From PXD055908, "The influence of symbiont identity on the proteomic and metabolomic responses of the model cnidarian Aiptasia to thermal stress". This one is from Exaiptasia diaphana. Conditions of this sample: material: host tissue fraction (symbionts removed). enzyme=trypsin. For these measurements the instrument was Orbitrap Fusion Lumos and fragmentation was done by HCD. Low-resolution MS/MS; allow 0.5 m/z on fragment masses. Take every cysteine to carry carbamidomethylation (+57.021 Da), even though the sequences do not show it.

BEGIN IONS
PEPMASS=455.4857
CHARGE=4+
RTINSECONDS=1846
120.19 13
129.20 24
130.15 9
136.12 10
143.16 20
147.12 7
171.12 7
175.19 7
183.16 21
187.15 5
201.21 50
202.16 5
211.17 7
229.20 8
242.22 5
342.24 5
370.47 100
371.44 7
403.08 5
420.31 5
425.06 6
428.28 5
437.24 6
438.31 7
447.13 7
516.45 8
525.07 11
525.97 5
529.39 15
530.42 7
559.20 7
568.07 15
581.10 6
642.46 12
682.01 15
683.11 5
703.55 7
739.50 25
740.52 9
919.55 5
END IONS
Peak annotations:
* 120.19 = imm. F
* 129.20 = y1-H2O
* 147.12 = y1
* 201.21 = a2
* 211.17 = b2-H2O
* 229.20 = b2
* 568.07 = y10++
* 682.01 = y12++
* 703.55 = y6
* 919.55 = y8
Potential peptides:
  DLEVDISKDTSGHFKK, confident
Mass error: -1.2 ppm
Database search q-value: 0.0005
From protein: Annexin (A0A913XCT2)
Location: 310-325
Protein's organism: Exaiptasia diaphana